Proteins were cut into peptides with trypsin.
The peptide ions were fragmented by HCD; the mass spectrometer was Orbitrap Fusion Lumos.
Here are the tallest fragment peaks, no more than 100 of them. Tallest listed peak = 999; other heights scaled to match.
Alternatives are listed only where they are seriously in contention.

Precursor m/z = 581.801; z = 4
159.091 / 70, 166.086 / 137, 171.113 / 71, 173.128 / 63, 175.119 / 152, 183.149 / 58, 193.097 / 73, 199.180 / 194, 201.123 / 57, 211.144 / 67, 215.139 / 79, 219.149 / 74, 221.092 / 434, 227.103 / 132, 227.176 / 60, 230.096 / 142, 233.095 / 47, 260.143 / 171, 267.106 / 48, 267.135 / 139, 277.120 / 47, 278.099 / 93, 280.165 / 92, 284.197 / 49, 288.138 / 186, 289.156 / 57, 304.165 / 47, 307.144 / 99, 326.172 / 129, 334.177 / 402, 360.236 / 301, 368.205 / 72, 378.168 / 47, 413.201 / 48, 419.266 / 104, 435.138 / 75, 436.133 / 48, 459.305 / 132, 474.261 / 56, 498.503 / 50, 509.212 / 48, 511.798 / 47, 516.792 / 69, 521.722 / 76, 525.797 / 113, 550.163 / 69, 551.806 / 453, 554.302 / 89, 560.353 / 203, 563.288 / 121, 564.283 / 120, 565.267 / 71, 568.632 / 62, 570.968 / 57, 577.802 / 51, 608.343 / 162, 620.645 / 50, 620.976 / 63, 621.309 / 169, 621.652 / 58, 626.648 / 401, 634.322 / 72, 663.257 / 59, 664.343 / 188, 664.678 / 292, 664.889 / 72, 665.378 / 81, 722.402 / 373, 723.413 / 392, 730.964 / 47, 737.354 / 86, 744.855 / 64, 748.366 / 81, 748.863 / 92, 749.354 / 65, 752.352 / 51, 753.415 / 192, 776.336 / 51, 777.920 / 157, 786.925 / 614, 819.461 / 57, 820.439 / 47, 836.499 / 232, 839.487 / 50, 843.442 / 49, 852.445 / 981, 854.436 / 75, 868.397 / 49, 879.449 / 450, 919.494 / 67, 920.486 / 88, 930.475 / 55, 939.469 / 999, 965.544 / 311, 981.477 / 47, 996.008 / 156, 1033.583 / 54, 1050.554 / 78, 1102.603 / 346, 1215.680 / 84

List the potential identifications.
YGIIC[+71.0371]MEDLIHEIYTVGKR
Certainty: fairly high, 90%

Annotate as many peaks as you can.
{"y1": 175.12, "y3": 360.24, "y4": 459.31, "y5": 560.35, "y6": 723.41, "y7": 836.50, "y8": 965.54, "y9": 1102.60, "y9++": 551.81, "y9+++": 368.21, "y10": 1215.68, "y10++": 608.34, "y11++": 664.89, "y12++": 722.40, "y13++": 786.93, "y14++": 852.45, "y14+++": 568.63, "y15++": 939.47, "y15+++": 626.65, "y16++": 996.01, "y16+++": 664.34, "b2": 221.09, "b3": 334.18, "b5": 621.31, "b6": 752.35, "b12++": 744.86, "y13-H2O++": 777.92, "y14-H2O++": 843.44, "a2": 193.10, "int. GI": 171.11, "int. TV-CO": 173.13, "int. II-CO": 199.18, "int. TV": 201.12, "int. II": 227.18, "int. IC[+71.0371]-CO": 260.14, "int. GII": 284.20, "int. IC[+71.0371]": 288.14, "int. C[+71.0371]ME": 435.14, "int. C[+71.0371]MED": 550.16, "y16+++ M+1": 664.68}